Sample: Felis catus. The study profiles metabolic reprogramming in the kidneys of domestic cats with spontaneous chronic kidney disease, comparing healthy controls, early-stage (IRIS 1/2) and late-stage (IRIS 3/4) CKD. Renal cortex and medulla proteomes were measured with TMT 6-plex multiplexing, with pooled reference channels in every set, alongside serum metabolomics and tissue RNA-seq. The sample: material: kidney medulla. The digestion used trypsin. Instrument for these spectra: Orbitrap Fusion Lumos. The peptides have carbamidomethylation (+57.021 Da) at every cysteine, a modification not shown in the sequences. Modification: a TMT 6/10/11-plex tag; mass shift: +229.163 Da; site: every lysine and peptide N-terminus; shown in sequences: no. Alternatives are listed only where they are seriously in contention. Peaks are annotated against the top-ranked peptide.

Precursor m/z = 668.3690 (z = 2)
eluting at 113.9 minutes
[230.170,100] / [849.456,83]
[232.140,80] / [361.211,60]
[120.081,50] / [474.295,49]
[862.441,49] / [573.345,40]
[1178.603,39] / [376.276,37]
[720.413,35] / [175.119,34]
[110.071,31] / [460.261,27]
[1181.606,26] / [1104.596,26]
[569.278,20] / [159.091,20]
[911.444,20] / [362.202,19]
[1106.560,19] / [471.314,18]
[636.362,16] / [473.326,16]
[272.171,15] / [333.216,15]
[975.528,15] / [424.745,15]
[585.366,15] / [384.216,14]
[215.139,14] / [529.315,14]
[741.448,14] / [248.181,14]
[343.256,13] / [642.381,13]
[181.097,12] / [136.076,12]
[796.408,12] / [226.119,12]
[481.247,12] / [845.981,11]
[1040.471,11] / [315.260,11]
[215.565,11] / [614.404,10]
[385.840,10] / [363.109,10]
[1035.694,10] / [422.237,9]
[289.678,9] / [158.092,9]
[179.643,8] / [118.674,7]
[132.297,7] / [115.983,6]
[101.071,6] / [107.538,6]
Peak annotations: immonium F = 120.08, y1-NH3 = 158.09, y1 = 175.12, tag ion = 230.17, y2 = 232.14, a1 = 333.22, b1 = 361.21, b2 = 474.30, b4 = 642.38, b5 = 741.45, y8 = 862.44, y9 = 975.53, b8 = 1104.60
Best candidate: MLPAVTFDGR (confidence 0.99)
Modified residues: only the fixed ones | Elemental formula: C57[13C]4H99N14[15N]O16S | Error: +1.1 ppm | Organism: Felis catus | Observed mass: 1334.723 Da | Residues the ladder does not order: P3-A4, T6-D8